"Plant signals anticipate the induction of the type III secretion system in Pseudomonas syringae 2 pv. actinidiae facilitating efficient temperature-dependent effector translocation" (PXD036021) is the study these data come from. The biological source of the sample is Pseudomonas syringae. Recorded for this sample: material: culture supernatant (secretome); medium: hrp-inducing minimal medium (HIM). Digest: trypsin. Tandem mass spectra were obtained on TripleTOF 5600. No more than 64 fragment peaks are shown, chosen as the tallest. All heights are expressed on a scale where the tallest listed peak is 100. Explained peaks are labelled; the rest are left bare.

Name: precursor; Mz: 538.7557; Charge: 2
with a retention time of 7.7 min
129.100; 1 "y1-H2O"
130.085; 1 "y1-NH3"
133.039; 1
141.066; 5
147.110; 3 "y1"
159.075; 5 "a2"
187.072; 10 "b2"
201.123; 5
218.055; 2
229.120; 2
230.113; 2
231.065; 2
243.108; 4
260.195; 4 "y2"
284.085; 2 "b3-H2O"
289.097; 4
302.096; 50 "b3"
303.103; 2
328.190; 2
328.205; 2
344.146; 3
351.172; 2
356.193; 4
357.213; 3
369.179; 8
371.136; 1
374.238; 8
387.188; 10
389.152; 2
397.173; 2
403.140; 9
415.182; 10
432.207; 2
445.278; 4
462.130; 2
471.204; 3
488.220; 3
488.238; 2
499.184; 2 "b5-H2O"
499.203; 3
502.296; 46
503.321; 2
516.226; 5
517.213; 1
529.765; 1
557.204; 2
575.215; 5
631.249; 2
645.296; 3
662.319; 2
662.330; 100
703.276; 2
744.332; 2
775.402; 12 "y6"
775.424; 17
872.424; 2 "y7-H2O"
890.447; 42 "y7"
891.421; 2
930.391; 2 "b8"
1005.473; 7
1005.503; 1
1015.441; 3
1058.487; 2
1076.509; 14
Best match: EGDNTYHLK
How sure: 85%
Modifications: none | Calculated mass: 1075.4934 Da | Precursor error: +3.2 ppm | Explained intensity: 29% | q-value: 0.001 | Source protein: CDP-diacylglycerol--serine O-phosphatidyltransferase (pssA, A0A9Q3ZXB2) | Precursor neutral mass: 1075.497 Da | Stretches of unproven order: E1-G2, N4-H7